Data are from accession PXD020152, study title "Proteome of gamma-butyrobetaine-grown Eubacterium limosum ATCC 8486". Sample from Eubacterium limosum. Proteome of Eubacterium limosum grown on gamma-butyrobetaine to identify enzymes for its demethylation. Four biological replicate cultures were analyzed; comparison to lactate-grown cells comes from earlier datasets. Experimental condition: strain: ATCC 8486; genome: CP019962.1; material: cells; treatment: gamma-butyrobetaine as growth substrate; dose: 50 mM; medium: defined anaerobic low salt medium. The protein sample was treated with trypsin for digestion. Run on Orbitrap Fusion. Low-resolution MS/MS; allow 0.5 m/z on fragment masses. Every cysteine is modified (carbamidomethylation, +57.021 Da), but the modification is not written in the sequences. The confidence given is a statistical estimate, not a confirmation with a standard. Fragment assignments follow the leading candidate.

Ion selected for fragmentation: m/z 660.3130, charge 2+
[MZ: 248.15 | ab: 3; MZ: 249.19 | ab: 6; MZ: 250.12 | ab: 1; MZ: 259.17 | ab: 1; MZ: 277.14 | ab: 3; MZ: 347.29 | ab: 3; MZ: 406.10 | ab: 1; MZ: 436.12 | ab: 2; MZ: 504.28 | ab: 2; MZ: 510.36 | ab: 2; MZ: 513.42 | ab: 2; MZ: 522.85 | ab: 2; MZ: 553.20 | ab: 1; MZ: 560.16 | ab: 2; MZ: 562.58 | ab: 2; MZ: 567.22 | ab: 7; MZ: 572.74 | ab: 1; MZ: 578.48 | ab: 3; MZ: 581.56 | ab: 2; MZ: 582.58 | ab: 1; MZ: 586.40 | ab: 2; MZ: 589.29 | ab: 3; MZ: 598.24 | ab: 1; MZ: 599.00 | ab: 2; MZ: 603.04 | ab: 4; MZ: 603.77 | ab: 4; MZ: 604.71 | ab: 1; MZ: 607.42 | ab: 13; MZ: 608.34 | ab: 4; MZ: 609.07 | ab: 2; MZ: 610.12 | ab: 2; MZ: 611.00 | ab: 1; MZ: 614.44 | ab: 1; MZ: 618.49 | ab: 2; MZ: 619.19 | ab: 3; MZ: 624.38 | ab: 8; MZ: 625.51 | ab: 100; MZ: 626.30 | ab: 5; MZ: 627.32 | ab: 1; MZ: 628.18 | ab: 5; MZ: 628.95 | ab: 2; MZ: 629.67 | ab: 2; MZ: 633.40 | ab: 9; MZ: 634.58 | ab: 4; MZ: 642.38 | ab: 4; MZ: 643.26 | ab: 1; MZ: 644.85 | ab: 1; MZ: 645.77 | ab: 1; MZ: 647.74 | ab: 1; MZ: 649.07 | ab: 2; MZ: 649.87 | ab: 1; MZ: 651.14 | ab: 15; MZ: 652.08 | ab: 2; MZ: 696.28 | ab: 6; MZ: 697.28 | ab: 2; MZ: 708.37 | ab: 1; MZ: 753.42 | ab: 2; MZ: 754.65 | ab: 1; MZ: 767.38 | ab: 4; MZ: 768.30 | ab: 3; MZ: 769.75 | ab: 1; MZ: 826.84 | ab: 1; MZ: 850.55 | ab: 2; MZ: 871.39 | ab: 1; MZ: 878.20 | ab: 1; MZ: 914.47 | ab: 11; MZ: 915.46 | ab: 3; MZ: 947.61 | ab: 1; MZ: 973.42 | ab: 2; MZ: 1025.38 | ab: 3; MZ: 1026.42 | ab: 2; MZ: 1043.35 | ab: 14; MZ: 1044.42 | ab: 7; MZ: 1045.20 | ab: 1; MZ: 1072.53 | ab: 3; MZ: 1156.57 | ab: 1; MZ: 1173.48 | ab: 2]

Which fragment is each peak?
248.15: y2 +TK, 347.29: y3 +V, 567.22: y5 +GY, 696.28: y6 +E, 767.38: y7 +A, 914.47: y8 +M[Oxidation], 1043.35: y9 +E, 277.14: b2 +YL, 624.38: b5 +EM[Oxidation]A, 973.42: b8 +EGY, 1072.53: b9 +V, 1025.38: y9-H2O, 249.19: a2, 651.14: precursor-H2O++, 697.28: y6 M+1, 915.46: y8 M+1

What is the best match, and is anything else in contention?
YLEM[Oxidation]AEGYVTK - high, 99%